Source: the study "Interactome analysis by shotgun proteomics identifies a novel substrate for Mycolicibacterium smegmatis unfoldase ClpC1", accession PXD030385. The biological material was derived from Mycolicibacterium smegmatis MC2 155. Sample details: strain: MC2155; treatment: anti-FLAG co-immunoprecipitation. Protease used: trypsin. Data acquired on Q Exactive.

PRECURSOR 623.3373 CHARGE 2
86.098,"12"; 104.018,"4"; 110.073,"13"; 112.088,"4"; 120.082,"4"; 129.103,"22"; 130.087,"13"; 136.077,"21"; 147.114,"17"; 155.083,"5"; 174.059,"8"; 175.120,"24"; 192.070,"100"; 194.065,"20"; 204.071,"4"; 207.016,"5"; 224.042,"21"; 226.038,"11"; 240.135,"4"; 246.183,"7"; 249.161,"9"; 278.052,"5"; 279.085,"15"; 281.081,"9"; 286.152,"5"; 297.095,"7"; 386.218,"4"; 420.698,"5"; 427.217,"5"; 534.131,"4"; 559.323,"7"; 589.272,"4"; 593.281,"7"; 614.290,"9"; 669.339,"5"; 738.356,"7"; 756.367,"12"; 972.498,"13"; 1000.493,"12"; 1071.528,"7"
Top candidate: ATGRPGESPFVK
Assignment confidence: 99%
Could also be: nothing close
PTMs: none
Elemental formula: C55H88N16O17
Calculated mass: 1244.6513 Da
Precursor mass error: +7.0 ppm
Intensity explained: 29%
Backbone bonds with an ion: 6 of 11
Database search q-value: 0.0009
Labelled peaks:
y1-H2O: 129.10
y1: 147.11
a10: 972.50
y1-NH3: 130.09
b8: 756.37
b10: 1000.49
y2: 246.18
y5-H2O: 559.32
b8-H2O: 738.36
b2-H2O: 155.08
b7: 669.34
b9++: 427.22
F immonium: 120.08
b4: 386.22
R-NH3 immonium: 112.09